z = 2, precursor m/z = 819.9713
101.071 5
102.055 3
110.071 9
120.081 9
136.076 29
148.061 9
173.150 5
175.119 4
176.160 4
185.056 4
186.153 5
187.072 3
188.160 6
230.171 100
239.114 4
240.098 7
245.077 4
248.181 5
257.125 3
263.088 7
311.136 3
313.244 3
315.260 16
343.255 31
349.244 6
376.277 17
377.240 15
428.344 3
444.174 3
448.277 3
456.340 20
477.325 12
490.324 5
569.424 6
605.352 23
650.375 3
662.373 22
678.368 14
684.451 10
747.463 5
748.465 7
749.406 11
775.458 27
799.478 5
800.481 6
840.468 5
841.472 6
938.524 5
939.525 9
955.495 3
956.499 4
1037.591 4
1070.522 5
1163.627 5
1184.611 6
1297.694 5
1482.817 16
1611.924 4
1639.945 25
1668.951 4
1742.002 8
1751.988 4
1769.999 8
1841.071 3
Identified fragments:
376.277 y1
477.325 y2
840.468 y5
955.495 y6
1070.522 y7
343.255 b1
456.340 b2
569.424 b3
684.451 b4
799.478 b5
315.260 a1
428.344 a2
102.055 immonium E
120.081 immonium F
230.171 whole tag
Suggested sequence: (+229.16)-LLLDDSFETK(+229.16)
Match confidence: almost certain, 99%
Elemental formula: C69[13C]8H125N13[15N]2O23
Precursor error: -0.1 ppm
Protein match: Phosphatidylinositol 4-phosphate 3-kinase C2 domain-containing subunit alpha (PIK3C2A, O00443)
Protein positions: 103-112
Precursor neutral mass: 1637.928 Da

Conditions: Taxon: Homo sapiens. Conditions of this sample: strain: iPSC line with NKX2-1 GFP and SFTPC tdTomato reporters; material: iPSC-derived alveolar epithelial type 2 cells; genotype: doxycycline-inducible KRAS G12D in AAVS1; extract: whole proteome; tmt mix: doxycycline vs vehicle. Digested with trypsin. Instrument for these spectra: Q Exactive HF-X. Fragments with a clear isotope pattern were recalculated as singly charged ions.